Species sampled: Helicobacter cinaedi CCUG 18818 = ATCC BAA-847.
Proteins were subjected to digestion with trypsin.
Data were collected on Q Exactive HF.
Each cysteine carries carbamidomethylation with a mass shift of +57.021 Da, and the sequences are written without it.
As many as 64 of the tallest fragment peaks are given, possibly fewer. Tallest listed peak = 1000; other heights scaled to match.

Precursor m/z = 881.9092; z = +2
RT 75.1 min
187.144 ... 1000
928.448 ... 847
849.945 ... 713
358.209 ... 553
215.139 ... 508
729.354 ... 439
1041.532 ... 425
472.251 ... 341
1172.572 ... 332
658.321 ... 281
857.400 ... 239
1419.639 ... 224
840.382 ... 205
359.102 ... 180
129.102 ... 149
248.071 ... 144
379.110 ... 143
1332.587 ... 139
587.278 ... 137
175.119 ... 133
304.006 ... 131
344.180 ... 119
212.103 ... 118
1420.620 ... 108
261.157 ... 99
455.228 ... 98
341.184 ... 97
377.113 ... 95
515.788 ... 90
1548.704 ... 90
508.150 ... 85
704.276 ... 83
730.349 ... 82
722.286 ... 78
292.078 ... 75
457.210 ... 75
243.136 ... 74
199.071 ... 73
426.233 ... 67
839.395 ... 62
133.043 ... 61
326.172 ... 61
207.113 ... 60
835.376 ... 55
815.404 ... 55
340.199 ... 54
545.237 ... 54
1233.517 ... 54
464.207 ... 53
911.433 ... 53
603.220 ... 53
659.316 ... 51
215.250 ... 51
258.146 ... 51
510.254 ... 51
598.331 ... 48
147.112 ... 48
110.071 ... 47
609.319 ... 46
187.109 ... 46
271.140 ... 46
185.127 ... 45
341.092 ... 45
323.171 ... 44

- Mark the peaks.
  147.112 -> y1+, 261.157 -> y2+, 358.209 -> y3+, 472.251 -> y4+, 587.278 -> y5+, 658.321 -> y6+, 729.354 -> y7+, 928.448 -> y9+, 1041.532 -> y10+, 1172.572 -> y11+, 1419.639 -> y13+, 215.139 -> b2+, 344.180 -> b3+, 722.286 -> b6+, 835.376 -> b7+, 129.102 -> y1-H2O+, 340.199 -> y3-H2O+, 341.184 -> y3-NH3+, 455.228 -> y4-NH3+, 839.395 -> y8-H2O+, 840.382 -> y8-NH3+, 911.433 -> y9-NH3+, 326.172 -> b3-H2O+, 704.276 -> b6-H2O+, 187.144 -> a2+, 185.127 -> int IA, 212.103 -> int NP, 243.136 -> int LE, 248.071 -> int SC, 271.140 -> int AQA, 292.078 -> int CM, 359.102 -> int ESC-H2O, 377.113 -> int ESC, 379.110 -> int SCM, 508.150 -> int ESCM, 133.043 -> imm(C(cam))

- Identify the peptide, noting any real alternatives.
  TLESCMIAQAADNPNK
How sure: near certain

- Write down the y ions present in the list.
  y1, y2, y3, y4, y5, y6, y7, y9, y10, y11 and y13.

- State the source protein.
  Periplasmic protein (HCBAA847_0985, A0AAI8MMC7), residues 56 to 71.